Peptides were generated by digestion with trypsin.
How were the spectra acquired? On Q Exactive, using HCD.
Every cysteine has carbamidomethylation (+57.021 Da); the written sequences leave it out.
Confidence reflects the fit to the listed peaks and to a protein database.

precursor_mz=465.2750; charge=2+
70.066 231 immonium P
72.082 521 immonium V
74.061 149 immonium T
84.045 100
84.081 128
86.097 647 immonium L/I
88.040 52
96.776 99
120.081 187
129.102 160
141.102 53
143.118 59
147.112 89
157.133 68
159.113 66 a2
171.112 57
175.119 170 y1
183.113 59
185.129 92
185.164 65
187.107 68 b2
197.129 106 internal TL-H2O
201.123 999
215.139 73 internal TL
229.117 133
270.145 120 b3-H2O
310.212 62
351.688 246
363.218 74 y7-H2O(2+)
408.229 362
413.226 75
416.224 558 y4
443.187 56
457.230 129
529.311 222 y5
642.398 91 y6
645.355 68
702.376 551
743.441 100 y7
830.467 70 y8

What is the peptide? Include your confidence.
VSTLLPSGR, probability 99%